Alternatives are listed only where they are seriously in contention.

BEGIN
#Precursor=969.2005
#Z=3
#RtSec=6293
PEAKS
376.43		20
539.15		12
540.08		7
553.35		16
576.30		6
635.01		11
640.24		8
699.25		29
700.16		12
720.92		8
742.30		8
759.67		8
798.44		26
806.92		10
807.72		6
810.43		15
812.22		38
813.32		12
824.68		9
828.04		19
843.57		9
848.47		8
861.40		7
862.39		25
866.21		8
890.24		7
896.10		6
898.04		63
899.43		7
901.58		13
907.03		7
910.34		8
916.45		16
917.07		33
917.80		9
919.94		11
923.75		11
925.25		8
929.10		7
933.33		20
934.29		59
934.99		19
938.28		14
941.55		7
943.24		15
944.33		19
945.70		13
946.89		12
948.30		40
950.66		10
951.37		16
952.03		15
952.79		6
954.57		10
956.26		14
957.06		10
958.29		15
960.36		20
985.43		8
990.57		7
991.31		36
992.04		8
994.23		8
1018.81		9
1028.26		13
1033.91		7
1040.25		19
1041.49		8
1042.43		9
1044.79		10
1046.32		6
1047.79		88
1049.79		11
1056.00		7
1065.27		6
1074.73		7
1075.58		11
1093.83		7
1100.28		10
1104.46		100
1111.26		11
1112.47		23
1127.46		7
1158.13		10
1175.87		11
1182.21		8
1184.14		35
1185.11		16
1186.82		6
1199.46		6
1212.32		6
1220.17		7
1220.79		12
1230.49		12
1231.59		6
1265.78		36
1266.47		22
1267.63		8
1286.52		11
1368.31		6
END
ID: (tmt)-HDGTVGLLTYPVLQAADILC(cam)YK(tmt) (prob. 99%)
Formula: C127[13C]8H215N29[15N]2O37S
Precursor error: -1.0 ppm
Explained intensity: 39%
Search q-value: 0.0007
Organism: Mus musculus
Measured neutral mass: 2904.580 Da
Fragment assignments: b19 2+ = 1104.46 | b18 2+ = 1047.79 | b15 2+ = 898.04 | y4 = 812.22 | b21 2+ = 1265.78 | b17 2+ = 991.31 | y19 2+ or b20 2+ = 1184.14 | y3 = 699.25 | b13 2+ = 798.44 | b14 2+ = 862.39 | b16 2+ or y14-H2O 2+ = 933.33 | y6 = 1040.25 | y12 2+ = 810.43 | y2 or b3 = 539.15 | y4 iso1 = 813.32 | y3 iso1 = 700.16 | b10 = 1286.52 | y5 = 925.25 | b4 = 640.24

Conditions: The specimen is from Mus musculus. The proteins underwent trypsin digestion. Fragmentation was done with CID. MS2 resolution: low (0.5 m/z tolerance).